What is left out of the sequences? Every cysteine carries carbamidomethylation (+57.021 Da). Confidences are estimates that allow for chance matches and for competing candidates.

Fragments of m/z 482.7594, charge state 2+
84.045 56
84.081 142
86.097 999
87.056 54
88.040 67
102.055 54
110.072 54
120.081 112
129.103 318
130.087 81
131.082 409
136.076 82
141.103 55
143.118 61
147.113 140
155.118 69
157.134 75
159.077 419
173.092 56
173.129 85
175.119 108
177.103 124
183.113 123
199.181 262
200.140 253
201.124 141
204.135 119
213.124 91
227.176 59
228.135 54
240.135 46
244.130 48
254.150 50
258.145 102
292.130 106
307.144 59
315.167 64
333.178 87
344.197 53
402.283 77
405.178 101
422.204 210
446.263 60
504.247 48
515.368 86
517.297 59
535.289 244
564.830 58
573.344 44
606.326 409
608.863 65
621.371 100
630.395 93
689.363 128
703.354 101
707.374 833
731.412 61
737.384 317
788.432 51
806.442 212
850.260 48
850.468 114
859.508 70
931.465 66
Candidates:
1) KEFNIN(deam)AK: strong
2) KEFN(deam)INAK: very weak
Modified residues: deamidation on N6; Cleavages seen: 4 of 7; Stretches of unproven order: K1-E2, F3-N4, N6-A7
Peak labels (first sequence): {"84.045": "imm E-H2O", "84.081": "imm K-NH3", "86.097": "imm L/I", "87.056": "imm N", "102.055": "imm E", "120.081": "imm F", "129.103": "y1-H2O", "130.087": "y1-NH3", "147.113": "y1", "200.140": "y2-H2O", "201.124": "y2-NH3", "240.135": "b2-H2O", "258.145": "b2", "315.167": "y3-H2O", "333.178": "y3", "446.263": "y4", "504.247": "int(EFNI)", "707.374": "y6"}

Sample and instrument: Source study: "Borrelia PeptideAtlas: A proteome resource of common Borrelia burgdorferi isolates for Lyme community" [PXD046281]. The sample was obtained from Borreliella burgdorferi. Cultured spirochetes; membrane proteins enriched by surface biotinylation, total proteome fractionated by high pH reversed-phase chromatography; tryptic digests analysed by LC-MS/MS (Q Exactive and other instruments).